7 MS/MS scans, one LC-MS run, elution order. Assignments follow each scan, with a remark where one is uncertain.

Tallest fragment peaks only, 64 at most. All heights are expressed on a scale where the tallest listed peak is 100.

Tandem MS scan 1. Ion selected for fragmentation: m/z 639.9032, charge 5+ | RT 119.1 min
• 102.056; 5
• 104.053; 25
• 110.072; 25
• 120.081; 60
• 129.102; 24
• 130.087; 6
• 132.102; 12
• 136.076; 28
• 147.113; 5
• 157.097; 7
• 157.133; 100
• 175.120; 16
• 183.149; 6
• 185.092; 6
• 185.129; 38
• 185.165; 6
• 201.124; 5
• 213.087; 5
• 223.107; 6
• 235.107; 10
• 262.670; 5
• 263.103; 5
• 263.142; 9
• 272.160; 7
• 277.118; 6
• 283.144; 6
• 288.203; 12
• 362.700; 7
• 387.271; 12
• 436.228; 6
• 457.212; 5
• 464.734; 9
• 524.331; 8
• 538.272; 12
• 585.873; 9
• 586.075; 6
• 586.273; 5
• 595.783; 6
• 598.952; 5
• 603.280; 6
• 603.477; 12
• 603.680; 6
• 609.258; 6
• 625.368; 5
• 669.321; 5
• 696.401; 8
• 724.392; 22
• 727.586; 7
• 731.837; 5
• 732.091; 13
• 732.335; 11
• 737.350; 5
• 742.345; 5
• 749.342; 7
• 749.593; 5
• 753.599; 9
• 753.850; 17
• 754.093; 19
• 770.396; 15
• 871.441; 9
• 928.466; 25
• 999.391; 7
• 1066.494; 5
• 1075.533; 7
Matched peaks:
* 175.120 = y1 +R
* 288.203 = y2 +I
* 387.271 = y3 +V
* 524.331 = y4 +H
* 262.670 = y4++
* 770.396 = y6 +MS(+27.99)
* 871.441 = y7 +T
* 436.228 = y7++
* 928.466 = y8 +G
* 464.734 = y8++
* 1075.533 = y9 +F
* 538.272 = y9++
* 595.783 = y10++ +D
* 669.321 = y11++ +F
* 598.952 = y15+++
* 185.129 = b2 +AI
* 272.160 = b3 +S
* 742.345 = b13-NH3++
* 157.133 = a2
* 157.097 = internal SP-CO
* 185.092 = internal SP
* 201.124 = internal IS
* 213.087 = internal PD
* 235.107 = internal DF-CO
* 263.103 = internal DF
* 277.118 = internal FE
* 102.056 = imm E
* 104.053 = imm M
* 110.072 = imm H
* 120.081 = imm F
Suggested sequence: AISPDKDNFHFEVKDDFDFGTMS(+27.99)HVIR [85%]
Modifications: formylation on S23
Calculated mass: 3194.4767 Da
Share of listed intensity explained: 59%
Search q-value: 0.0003

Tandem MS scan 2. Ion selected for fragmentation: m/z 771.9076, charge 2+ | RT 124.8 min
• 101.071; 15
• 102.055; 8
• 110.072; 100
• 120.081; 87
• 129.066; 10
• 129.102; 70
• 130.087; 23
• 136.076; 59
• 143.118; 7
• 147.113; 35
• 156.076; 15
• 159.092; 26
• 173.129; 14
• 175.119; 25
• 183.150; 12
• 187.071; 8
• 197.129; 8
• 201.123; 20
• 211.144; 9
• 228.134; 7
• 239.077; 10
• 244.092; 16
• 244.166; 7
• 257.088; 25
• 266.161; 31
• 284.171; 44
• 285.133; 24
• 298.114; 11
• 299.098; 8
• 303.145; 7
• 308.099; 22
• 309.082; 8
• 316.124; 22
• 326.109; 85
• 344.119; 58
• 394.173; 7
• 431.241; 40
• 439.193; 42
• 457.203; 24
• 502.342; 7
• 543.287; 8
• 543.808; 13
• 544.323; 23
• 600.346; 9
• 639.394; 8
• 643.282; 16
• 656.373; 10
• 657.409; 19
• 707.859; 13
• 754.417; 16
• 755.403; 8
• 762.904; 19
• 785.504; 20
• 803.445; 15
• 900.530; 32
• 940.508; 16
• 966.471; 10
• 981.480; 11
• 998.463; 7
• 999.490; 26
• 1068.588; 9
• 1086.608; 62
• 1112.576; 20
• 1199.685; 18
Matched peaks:
* 147.113 = y1 +K
* 284.171 = y2 +H
* 431.241 = y3 +F
* 544.323 = y4 +I
* 657.409 = y5 +L
* 785.504 = y6 +K
* 900.530 = y7 +D
* 1086.608 = y8 +W
* 543.808 = y8++
* 1199.685 = y9 +L
* 600.346 = y9++
* 257.088 = b2 +(+27.99)-NN
* 344.119 = b3 +S
* 457.203 = b4 +L
* 643.282 = b5 +W
* 999.490 = b8 +DKL
* 1112.576 = b9 +I
* 129.102 = y1-H2O
* 130.087 = y1-NH3
* 266.161 = y2-H2O
* 1068.588 = y8-H2O
* 239.077 = b2-H2O
* 326.109 = b3-H2O
* 439.193 = b4-H2O
* 981.480 = b8-H2O
* 316.124 = a3
* 762.904 = precursor-H2O++
* 173.129 = internal SL-CO
* 201.123 = internal SL
* 285.133 = internal FH
* 502.342 = internal KLIF
* 110.072 = imm H
* 120.081 = imm F
* 159.092 = imm W
Suggested sequence: (+27.99)-NNSLWDKLIFHK [90%]
Modifications: formylation on the N-terminus
Calculated mass: 1541.7991 Da
Share of listed intensity explained: 74%
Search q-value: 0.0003

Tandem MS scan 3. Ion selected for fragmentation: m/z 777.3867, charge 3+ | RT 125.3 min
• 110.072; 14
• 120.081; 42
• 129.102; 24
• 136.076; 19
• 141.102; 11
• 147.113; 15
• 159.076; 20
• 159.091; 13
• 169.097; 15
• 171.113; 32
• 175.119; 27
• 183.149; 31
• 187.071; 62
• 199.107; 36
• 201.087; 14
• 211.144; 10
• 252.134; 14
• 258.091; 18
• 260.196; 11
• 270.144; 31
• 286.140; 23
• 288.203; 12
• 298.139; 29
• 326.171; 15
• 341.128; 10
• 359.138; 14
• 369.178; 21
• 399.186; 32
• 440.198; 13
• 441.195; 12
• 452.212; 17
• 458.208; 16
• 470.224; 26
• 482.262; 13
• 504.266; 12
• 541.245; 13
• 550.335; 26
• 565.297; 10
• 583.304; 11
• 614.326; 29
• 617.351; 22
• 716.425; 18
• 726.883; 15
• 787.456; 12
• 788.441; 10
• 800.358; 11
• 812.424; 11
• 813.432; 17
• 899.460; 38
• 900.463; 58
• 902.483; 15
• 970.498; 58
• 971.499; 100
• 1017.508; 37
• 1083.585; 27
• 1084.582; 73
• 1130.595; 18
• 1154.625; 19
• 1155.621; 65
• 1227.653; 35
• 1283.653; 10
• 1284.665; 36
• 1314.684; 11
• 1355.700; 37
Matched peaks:
* 147.113 = y1 +K
* 260.196 = y2 +L
* 504.266 = y4 +S(+27.99)E
* 617.351 = y5 +L
* 716.425 = y6 +V
* 787.456 = y7 +A
* 902.483 = y8 +D
* 1017.508 = y9 +D
* 1130.595 = y10 +L
* 1227.653 = y11 +P
* 614.326 = y11++
* 1314.684 = y12 +S
* 187.071 = b2 +GE
* 286.140 = b3 +V
* 129.102 = y1-H2O
* 159.076 = a2
* 326.171 = internal EVP
* 341.128 = internal PC(+57.02)T-H2O
* 359.138 = internal PC(+57.02)T
* 441.195 = internal PLDD
* 458.208 = internal VPC(+57.02)T
Suggested sequence: GEVPC(+57.02)TVTTASPLDDAVLS(+27.99)ELK [85%]
Modifications: carbamidomethylation on C5 and formylation on S19
Calculated mass: 2329.1359 Da
Share of listed intensity explained: 27%
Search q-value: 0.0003

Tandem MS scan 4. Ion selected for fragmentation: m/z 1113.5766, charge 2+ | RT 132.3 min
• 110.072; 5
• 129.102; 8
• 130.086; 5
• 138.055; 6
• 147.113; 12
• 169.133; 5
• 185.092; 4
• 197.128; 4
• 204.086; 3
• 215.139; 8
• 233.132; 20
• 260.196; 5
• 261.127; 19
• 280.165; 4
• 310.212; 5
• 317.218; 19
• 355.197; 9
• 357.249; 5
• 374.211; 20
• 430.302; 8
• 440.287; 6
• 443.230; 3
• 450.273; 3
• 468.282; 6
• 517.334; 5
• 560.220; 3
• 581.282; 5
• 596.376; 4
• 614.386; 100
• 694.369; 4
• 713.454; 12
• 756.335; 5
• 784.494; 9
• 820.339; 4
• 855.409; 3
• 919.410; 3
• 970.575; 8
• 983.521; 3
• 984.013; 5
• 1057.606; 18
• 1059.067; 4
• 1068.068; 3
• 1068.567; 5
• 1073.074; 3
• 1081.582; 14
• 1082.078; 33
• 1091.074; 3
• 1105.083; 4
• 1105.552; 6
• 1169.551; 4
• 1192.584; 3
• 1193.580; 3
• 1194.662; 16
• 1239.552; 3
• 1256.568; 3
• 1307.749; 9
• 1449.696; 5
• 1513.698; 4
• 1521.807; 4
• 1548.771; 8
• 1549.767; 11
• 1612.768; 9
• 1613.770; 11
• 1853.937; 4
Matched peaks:
* 147.113 = y1 +K
* 260.196 = y2 +L
* 317.218 = y3 +G
* 430.302 = y4 +L
* 517.334 = y5 +S
* 614.386 = y6 +P
* 713.454 = y7 +V
* 784.494 = y8 +A
* 970.575 = y9 +W
* 1057.606 = y10 +S
* 1194.662 = y11 +H
* 1307.749 = y12 +L
* 983.521 = y18++
* 261.127 = b2 +M(+15.99)L
* 374.211 = b3 +I
* 820.339 = b7
* 919.410 = b8 +V
* 1169.551 = b10 +LH
* 1513.698 = b13 +SWA
* 1612.768 = b14 +V
* 855.409 = b15++ +P
* 129.102 = y1-H2O
* 130.086 = y1-NH3
* 596.376 = y6-H2O
* 197.128 = b2-CH4SO
* 310.212 = b3-CH4SO
* 443.230 = b4-H2O
* 756.335 = b7-CH4SO
* 1105.552 = b10-CH4SO
* 1192.584 = b11-CH4SO
* 1449.696 = b13-CH4SO
* 1548.771 = b14-CH4SO
* 233.132 = a2
* 1081.582 = precursor-CH4SO++
* 185.092 = internal PS
* 355.197 = internal AVPS
* 468.282 = internal PSLGL
* 110.072 = imm H
* 1082.078 = precursor-CH4SO++ isotope
* 1193.580 = b11-CH4SO isotope
* 1549.767 = b14-CH4SO isotope
* 1613.770 = b14 isotope
Suggested sequence: M(+15.99)LISS(+27.99)EDVLHSWAVPSLGLK [75%]; alternatively M(+15.99)LIS(+27.99)SEDVLHSWAVPSLGLK [10%]
The peaks do not settle the modification site.

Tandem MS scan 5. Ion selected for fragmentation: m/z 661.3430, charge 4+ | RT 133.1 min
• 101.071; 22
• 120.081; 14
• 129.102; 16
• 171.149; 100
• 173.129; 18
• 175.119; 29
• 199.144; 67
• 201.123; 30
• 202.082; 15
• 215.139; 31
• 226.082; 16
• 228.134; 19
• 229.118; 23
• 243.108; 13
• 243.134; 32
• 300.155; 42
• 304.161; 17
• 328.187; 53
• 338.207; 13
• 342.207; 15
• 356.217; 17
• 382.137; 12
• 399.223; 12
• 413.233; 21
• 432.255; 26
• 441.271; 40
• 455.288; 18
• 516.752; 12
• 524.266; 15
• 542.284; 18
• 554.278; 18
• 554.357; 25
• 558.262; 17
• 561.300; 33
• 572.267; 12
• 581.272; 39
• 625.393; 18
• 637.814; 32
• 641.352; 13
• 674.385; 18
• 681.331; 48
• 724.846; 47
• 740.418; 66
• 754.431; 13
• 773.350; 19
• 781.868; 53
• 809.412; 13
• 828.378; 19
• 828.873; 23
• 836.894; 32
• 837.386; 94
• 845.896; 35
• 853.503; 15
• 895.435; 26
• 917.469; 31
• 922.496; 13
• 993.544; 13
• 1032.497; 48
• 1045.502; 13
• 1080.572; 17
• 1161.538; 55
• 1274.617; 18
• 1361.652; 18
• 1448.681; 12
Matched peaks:
* 175.119 = y1 +R
* 304.161 = y2 +E
* 432.255 = y3 +K
* 561.300 = y4 +E
* 674.385 = y5 +I
* 917.469 = y7 +S(+27.99)Q
* 1032.497 = y8 +D
* 516.752 = y8++
* 1161.538 = y9 +E
* 581.272 = y9++
* 1274.617 = y10 +L
* 637.814 = y10++
* 1361.652 = y11 +S
* 681.331 = y11++
* 1448.681 = y12 +S
* 724.846 = y12++
* 781.868 = y13++ +N
* 845.896 = y14++ +Q
* 895.435 = y15++ +V
* 199.144 = b2 +VV
* 328.187 = b3 +E
* 441.271 = b4 +L
* 554.357 = b5 +L
* 625.393 = b6 +A
* 740.418 = b7 +D
* 853.503 = b8 +I
* 572.267 = y9-H2O++
* 773.350 = y13-NH3++
* 836.894 = y14-H2O++
* 837.386 = y14-NH3++
* 171.149 = a2
* 173.129 = internal SL-CO
* 201.123 = internal SL
* 202.082 = internal NS
* 215.139 = internal EL-CO
* 228.134 = internal VQ
* 229.118 = internal VE
* 243.108 = internal QN
* 243.134 = internal EL
* 300.155 = internal LAD
* 338.207 = internal ELL-H2O
* 356.217 = internal ELL
* 399.223 = internal ADIV
* 455.288 = internal VELL
* 101.071 = imm Q
Suggested sequence: VVELLADIVQNSSLEDS(+27.99)QIEKER [90%]
Modifications: formylation on S17
Calculated mass: 2641.3447 Da
Share of listed intensity explained: 83%
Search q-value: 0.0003

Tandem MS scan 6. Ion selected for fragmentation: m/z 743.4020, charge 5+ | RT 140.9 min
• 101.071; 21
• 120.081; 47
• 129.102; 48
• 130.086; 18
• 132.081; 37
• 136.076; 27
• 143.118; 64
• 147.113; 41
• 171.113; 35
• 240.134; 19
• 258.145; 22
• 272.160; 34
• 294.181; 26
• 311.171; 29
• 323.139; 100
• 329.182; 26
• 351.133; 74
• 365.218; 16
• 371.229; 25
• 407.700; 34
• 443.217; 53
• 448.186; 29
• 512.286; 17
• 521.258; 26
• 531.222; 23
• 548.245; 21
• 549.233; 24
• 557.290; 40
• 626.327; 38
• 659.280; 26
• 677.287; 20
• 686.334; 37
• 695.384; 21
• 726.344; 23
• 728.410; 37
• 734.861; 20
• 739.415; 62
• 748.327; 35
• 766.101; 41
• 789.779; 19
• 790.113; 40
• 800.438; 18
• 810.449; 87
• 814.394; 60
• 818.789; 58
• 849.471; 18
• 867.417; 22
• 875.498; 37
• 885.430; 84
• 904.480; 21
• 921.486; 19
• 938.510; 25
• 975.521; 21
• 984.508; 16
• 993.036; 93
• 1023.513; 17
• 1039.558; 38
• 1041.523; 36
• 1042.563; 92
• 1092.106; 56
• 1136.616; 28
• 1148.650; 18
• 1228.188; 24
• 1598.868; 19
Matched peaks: no assignments
Suggested sequence: none found

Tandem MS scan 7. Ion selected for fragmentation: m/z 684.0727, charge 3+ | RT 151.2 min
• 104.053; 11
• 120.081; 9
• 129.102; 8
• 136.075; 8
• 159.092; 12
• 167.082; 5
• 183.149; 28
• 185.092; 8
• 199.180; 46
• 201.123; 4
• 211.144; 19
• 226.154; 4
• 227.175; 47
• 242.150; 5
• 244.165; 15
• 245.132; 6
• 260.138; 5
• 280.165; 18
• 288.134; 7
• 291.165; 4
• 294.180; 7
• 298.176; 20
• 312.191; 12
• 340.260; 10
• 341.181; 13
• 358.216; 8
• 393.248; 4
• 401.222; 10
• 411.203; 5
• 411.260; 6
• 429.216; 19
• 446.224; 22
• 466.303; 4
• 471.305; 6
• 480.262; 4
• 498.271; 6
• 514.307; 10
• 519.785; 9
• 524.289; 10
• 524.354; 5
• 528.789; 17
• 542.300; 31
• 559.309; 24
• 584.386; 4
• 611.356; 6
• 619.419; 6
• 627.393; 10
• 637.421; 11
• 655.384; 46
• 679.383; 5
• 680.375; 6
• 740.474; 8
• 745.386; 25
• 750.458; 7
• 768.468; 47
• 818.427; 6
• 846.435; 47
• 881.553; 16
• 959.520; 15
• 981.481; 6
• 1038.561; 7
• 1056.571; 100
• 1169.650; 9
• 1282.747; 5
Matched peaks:
* 244.165 = y2 +PK
* 446.224 = y4 +SS(+27.99)
* 559.309 = y5 +L
* 745.386 = y6 +W
* 846.435 = y7 +T
* 959.520 = y8 +L
* 480.262 = y8++
* 1056.571 = y9 +P
* 528.789 = y9++
* 1169.650 = y10 +L
* 1282.747 = y11 +L
* 227.175 = b2 +II
* 340.260 = b3 +L
* 768.468 = b7
* 881.553 = b8 +L
* 129.102 = y1-H2O
* 226.154 = y2-H2O
* 341.181 = y3-H2O
* 1038.561 = y9-H2O
* 519.785 = y9-H2O++
* 619.419 = b6-H2O
* 750.458 = b7-H2O
* 199.180 = a2
* 740.474 = a7
* 167.082 = internal PS-H2O
* 183.149 = internal LP-CO
* 185.092 = internal PS
* 201.123 = internal SL
* 211.144 = internal LP
* 245.132 = internal LM
* 260.138 = internal TW-CO
* 280.165 = internal LPS-H2O
* 288.134 = internal TW
* 294.180 = internal PLT-H2O
* 298.176 = internal LPS
* 312.191 = internal PLT
* 358.216 = internal LML
* 411.260 = internal ILPS
* 429.216 = internal PSLM
* 498.271 = internal PLTW
* 542.300 = internal PSLML
* 611.356 = internal PLTWL
* 655.384 = internal PSLMLL
* 104.053 = imm M
* 159.092 = imm W
Suggested sequence: IILPSLMLLPLTWLSS(+27.99)PK [70%]; alternatively IILPSLMLLPLTWLS(+27.99)SPK [15%]
The peaks do not settle the modification site.

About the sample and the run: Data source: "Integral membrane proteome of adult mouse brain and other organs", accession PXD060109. Species: Mus musculus. Experimental condition: genotype: wild type; material: heart; extract: integral membrane fraction (carbonate-extracted); time: adult. The enzyme used for digestion was trypsin.